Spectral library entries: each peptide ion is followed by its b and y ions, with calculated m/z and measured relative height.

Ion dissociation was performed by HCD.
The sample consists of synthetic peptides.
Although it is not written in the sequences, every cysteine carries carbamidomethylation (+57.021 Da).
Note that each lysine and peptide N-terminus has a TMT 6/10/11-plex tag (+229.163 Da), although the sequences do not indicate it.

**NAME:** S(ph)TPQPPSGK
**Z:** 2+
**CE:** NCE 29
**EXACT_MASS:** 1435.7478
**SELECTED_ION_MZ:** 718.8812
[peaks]
[357.7210, 80] [y5++] / [376.2757, 70] [y1] / [397.1686, 250] [b1] / [433.2972, 60] [y2] / [470.2767, 20] [y7++] /
[498.2162, 170] [b2] / [520.3292, 30] [y3] / [617.3820, 100] [y4] / [714.4348, 1000] [y5] / [723.3276, 440] [b4] /
[842.4933, 30] [y6] / [939.5461, 480] [y7] / [1040.5938, 150] [y8]
//

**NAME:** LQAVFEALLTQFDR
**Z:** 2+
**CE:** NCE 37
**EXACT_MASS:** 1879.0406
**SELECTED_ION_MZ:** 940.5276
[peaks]
[175.1190, 1000] [y1] / [290.1459, 50] [y2] / [343.2543, 840] [b1] / [437.2143, 70] [y3] / [471.3128, 730] [b2] /
[482.2665, 120] [y8++] / [542.3500, 690] [b3] / [565.2729, 90] [y4] / [641.4184, 680] [b4] / [666.3206, 100] [y5] /
[779.4046, 130] [y6] / [788.4868, 250] [b5] / [892.4887, 90] [y7] / [917.5294, 450] [b6] / [963.5258, 350] [y8] /
[988.5665, 570] [b7] / [1092.5684, 160] [y9] / [1101.6505, 370] [b8] / [1214.7346, 130] [b9] / [1239.6368, 350] [y10] /
[1315.7823, 60] [b10] / [1338.7052, 310] [y11] / [1409.7423, 380] [y12] / [1537.8009, 380] [y13] / [1705.9363, 90] [b13]
//

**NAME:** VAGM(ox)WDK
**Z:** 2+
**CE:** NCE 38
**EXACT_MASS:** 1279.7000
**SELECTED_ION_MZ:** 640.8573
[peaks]
[329.2386, 647] [b1] / [376.2757, 1000] [y1] / [400.2757, 323] [b2] / [457.2972, 177] [b3] / [491.3027, 147] [y2] /
[604.3326, 59] [b4] / [677.3820, 147] [y3] / [905.4388, 59] [b6] / [952.4760, 59] [y6]
//

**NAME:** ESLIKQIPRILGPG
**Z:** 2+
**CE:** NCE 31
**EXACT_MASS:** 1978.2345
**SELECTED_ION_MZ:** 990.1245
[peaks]
[173.0921, 140] [y2] / [359.2128, 240] [b1] / [446.2448, 190] [b2] / [559.3289, 230] [b3] / [672.4130, 250] [b4] /
[709.4355, 860] [y7] / [710.9637, 170] [y11++] / [762.4873, 390] [b9++] / [811.0217, 810] [y13++] / [819.0294, 370] [b10++] /
[822.5196, 180] [y8] / [875.5714, 1000] [b11++] / [904.0821, 660] [b12++] / [950.5782, 280] [y9] / [952.6085, 160] [b13++] /
[1029.6709, 190] [b5] / [1157.7294, 270] [b6] / [1270.8135, 460] [b7] / [1307.8361, 320] [y10] / [1420.9202, 130] [y11] /
[1621.0363, 180] [y13]
//

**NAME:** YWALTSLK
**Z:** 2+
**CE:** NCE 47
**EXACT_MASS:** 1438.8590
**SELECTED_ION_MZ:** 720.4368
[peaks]
[376.2757, 440] [y1] / [393.2336, 1000] [b1] / [489.3598, 110] [y2] / [576.3918, 130] [y3] / [579.3129, 370] [b2] /
[650.3500, 330] [b3] / [677.4395, 100] [y4] / [763.4340, 90] [b4] / [790.5236, 40] [y5] / [861.5607, 30] [y6] /
[864.4817, 30] [b5] / [1047.6400, 10] [y7]
//

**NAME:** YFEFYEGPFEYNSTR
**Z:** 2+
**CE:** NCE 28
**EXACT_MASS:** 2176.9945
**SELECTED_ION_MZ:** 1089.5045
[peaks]
[175.1190, 180] [y1] / [393.2336, 720] [b1] / [477.2416, 60] [y4] / [540.3019, 280] [b2] / [640.3049, 420] [y5] /
[669.3445, 740] [b3] / [769.3475, 60] [y6] / [816.4130, 440] [b4] / [979.4763, 300] [b5] / [1013.4687, 140] [y8] /
[1070.4901, 1000] [y9] / [1108.5189, 840] [b6] / [1165.5403, 200] [b7] / [1199.5327, 300] [y10] / [1362.5961, 180] [y11] /
[1509.6644, 140] [y12] / [1538.7041, 80] [b10] / [1638.7070, 80] [y13] / [1785.7755, 80] [y14]
//

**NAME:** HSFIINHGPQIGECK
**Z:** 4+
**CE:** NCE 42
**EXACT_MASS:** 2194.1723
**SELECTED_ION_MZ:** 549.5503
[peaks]
[184.1182, 50] [b1++] / [227.6342, 60] [b2++] / [268.6568, 130] [y2++] / [301.1684, 100] [b3++] / [357.7104, 110] [b4++] /
[360.2047, 40] [b7+++] / [361.6889, 20] [y4++] / [367.2291, 360] [b1] / [376.2757, 1000] [y1] / [379.2119, 80] [b8+++] /
[411.5628, 20] [b9+++] / [414.2525, 40] [b5++] / [454.2611, 390] [b2] / [471.2740, 100] [b6++] / [530.7866, 30] [y7++] /
[536.3064, 850] [y2] / [539.8034, 130] [b7++] / [568.3141, 460] [b8++] / [601.3296, 470] [b3] / [616.8405, 160] [b9++] /
[627.8267, 20] [y9++] / [665.3490, 180] [y3] / [680.8698, 220] [b10++] / [714.4136, 430] [b4] / [722.3704, 390] [y4] /
[827.4977, 160] [b5] / [835.4545, 50] [y5] / [941.5406, 310] [b6] / [1060.5658, 30] [y7] / [1078.5995, 50] [b7] /
[1117.5873, 30] [y8] / [1135.6210, 20] [b8]
//

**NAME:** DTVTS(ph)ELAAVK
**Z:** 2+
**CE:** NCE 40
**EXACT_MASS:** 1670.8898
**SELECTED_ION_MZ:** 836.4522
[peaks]
[345.1971, 540] [b1] / [376.2757, 1000] [y1] / [446.2448, 490] [b2] / [475.3441, 350] [y2] / [545.3132, 350] [b3] /
[546.3813, 220] [y3] / [617.4184, 210] [y4] / [646.3609, 140] [b4] / [730.5024, 120] [y5] / [859.5450, 40] [y6]
//

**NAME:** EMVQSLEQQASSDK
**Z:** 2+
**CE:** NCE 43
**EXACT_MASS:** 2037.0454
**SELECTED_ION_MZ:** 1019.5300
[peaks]
[359.2128, 1000] [b1] / [376.2757, 590] [y1] / [490.2533, 900] [b2] / [578.3347, 90] [y3] / [589.3217, 380] [b3] /
[665.3668, 110] [y4] / [717.3802, 300] [b4] / [736.4039, 110] [y5] / [804.4123, 220] [b5] / [864.4624, 30] [y6] /
[917.4964, 60] [b6] / [992.5210, 20] [y7] / [1046.5389, 80] [b7]
//

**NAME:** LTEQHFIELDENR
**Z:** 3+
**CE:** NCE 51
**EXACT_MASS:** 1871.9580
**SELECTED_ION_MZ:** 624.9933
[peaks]
[175.1190, 400] [y1] / [289.1619, 350] [y2] / [343.2543, 700] [b1] / [418.2045, 310] [y3] / [419.7346, 50] [b5++] /
[444.3019, 620] [b2] / [533.2314, 60] [y4] / [573.3445, 1000] [b3] / [646.3155, 80] [y5] / [701.4031, 560] [b4] /
[775.3581, 60] [y6] / [838.4620, 20] [b5] / [888.4421, 50] [y7] / [1035.5105, 20] [y8]
//

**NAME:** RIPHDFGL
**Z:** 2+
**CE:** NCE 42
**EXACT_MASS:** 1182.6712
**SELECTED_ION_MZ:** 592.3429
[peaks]
[132.1019, 20] [y1] / [189.1234, 50] [y2] / [367.2372, 180] [b4++] / [386.2713, 230] [b1] / [424.7506, 1000] [b5++] /
[498.2849, 50] [b6++] / [499.3554, 30] [b2] / [526.7956, 30] [b7++] / [588.2776, 40] [y5] / [596.4081, 30] [b3] /
[685.3304, 50] [y6] / [733.4670, 20] [b4] / [798.4145, 10] [y7] / [848.4940, 20] [b5]
//

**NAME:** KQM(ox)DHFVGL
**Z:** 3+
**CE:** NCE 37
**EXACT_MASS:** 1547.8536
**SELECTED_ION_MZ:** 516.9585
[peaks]
[132.1019, 50] [y1] / [189.1234, 90] [y2] / [288.1918, 20] [y3] / [294.2177, 10] [b1++] / [358.2470, 20] [b2++] /
[431.7647, 20] [b3++] / [489.2781, 590] [b4++] / [557.8076, 1000] [b5++] / [631.3418, 100] [b6++]
//

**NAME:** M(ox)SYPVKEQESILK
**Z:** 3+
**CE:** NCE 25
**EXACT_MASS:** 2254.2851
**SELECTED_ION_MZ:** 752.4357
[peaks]
[376.2757, 667] [y1] / [489.3598, 667] [y2] / [655.3649, 667] [b7++] / [689.4759, 667] [y4] / [719.3942, 333] [b8++] /
[783.9155, 667] [b9++] / [815.0030, 1000] [y10++] / [827.4316, 333] [b10++] / [883.9736, 667] [b11++] / [896.5347, 667] [y11++] /
[940.0507, 667] [y12++] / [940.5156, 1000] [b12++]
//